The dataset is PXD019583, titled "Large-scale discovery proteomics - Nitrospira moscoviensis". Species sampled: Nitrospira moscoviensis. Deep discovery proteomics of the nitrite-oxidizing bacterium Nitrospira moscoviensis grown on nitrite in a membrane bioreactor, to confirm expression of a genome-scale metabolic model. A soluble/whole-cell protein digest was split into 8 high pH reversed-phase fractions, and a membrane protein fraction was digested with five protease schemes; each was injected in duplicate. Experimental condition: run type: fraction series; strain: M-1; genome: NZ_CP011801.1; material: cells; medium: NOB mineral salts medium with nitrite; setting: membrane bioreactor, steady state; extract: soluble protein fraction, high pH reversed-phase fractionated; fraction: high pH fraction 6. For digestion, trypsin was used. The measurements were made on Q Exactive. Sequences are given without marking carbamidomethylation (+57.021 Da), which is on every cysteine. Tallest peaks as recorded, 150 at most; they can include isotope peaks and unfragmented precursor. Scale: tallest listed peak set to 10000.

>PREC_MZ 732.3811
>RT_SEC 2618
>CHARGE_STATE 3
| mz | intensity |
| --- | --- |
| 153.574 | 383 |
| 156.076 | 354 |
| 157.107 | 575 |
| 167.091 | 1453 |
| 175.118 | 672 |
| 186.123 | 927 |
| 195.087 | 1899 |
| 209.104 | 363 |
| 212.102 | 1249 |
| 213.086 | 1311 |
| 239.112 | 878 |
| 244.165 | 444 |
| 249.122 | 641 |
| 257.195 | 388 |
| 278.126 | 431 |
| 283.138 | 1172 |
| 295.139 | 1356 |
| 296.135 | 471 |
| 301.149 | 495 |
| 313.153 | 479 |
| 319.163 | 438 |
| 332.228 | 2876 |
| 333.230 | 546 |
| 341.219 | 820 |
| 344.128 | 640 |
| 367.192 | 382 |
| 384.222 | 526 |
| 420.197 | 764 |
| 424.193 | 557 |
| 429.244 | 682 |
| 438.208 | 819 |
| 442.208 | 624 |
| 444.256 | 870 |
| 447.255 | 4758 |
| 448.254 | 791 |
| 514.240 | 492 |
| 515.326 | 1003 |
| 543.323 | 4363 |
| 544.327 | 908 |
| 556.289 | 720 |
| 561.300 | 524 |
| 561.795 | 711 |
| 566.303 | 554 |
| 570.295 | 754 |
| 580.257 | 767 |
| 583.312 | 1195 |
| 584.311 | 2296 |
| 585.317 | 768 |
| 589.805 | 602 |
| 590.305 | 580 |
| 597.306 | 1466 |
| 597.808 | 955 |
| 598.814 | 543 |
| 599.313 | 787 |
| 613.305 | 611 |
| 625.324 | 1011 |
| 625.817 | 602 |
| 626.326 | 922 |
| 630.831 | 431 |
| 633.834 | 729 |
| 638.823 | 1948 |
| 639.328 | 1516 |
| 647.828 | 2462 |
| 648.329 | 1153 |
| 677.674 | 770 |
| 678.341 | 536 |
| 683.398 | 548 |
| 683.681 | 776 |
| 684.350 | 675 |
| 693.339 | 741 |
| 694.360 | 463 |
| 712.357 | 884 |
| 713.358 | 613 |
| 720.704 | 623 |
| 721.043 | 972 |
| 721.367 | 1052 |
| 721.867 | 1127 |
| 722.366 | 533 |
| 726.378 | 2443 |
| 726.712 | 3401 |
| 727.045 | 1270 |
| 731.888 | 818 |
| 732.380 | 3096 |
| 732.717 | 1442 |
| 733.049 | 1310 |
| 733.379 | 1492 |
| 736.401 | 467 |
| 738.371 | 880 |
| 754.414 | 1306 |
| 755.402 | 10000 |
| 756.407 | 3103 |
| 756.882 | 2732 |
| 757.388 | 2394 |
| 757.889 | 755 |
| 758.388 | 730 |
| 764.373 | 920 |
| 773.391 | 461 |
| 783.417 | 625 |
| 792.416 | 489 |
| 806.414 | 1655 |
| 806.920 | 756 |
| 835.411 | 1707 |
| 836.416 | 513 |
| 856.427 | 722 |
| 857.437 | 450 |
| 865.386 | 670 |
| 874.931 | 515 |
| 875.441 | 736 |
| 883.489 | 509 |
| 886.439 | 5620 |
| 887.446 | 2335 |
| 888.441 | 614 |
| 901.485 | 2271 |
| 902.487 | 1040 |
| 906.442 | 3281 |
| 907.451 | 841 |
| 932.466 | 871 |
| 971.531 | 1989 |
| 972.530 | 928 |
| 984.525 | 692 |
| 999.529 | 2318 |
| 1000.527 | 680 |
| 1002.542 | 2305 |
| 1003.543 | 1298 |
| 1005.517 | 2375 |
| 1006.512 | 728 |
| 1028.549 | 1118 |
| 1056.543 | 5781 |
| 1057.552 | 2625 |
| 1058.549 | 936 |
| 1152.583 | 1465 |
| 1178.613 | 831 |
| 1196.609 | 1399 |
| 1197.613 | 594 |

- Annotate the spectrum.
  [(332.23, "y3"), (447.26, "y4"), (584.31, "y5"), (754.41, "y7"), (901.49, "y8"), (1002.54, "y9"), (570.30, "y10++"), (1196.61, "y11"), (444.26, "b4"), (543.32, "b5"), (755.40, "b7"), (886.44, "b8"), (999.53, "b9"), (1056.54, "b10"), (597.31, "b11++"), (647.83, "b12++"), (721.37, "b13++"), (756.88, "b14++"), (806.41, "b15++"), (874.93, "b16++"), (932.47, "b17++"), (257.20, "y2-H2O"), (429.24, "y4-H2O"), (984.53, "y9-H2O"), (561.30, "y10-H2O++"), (561.80, "y10-NH3++"), (1178.61, "y11-H2O"), (589.81, "y11-H2O++"), (738.37, "b7-NH3"), (638.82, "b12-H2O++"), (712.36, "b13-H2O++"), (515.33, "a5"), (971.53, "a9"), (1028.55, "a10"), (726.38, "prec-H2O+++"), (732.38, "prec+++"), (167.09, "GH-CO internal"), (186.12, "GK internal"), (195.09, "GH internal"), (213.09, "PD internal"), (239.11, "HT internal"), (249.12, "TF internal"), (278.13, "GHT-H2O internal"), (296.14, "GHT internal"), (301.15, "N(deam)GK internal"), (344.13, "PDM internal"), (438.21, "HN(deam)GK internal"), (333.23, "y3 isotope"), (448.25, "y4 isotope"), (544.33, "b5 isotope"), (585.32, "y5 isotope"), (590.31, "y11-H2O++ isotope"), (597.81, "b11++ isotope"), (639.33, "b12-H2O++ isotope"), (648.33, "b12++ isotope"), (721.87, "b13++ isotope"), (722.37, "b13++ 2nd isotope"), (726.71, "prec-H2O+++ isotope"), (727.05, "prec-H2O+++ 2nd isotope"), (732.72, "prec+++ isotope"), (733.05, "prec+++ 2nd isotope"), (733.38, "prec+++ 3rd isotope"), (756.41, "b7 isotope"), (757.39, "b14++ isotope"), (757.89, "b14++ 2nd isotope"), (758.39, "b14++ 3rd isotope"), (806.92, "b15++ isotope"), (887.45, "b8 isotope"), (888.44, "b8 2nd isotope"), (902.49, "y8 isotope"), (972.53, "a9 isotope"), (1000.53, "b9 isotope"), (1003.54, "y9 isotope"), (1057.55, "b10 isotope"), (1058.55, "b10 2nd isotope"), (1197.61, "y11 isotope")]

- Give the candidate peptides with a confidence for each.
  RSTVVPDMIGHTFAVHN(deam)GKK
ID confidence: 98%

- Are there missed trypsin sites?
  2 skipped, after R1 and K19.

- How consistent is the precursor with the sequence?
  A theoretical m/z of 732.3845 puts the error at -4.7 ppm.

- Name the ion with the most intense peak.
  The ion b7 gives the peak at m/z 755.402; it corresponds to the first 7 residues (RSTVVPD), charge 1+.

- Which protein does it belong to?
  Small ribosomal subunit protein uS19 (rpsS, A0A0K2G9L0), residues 37 to 56.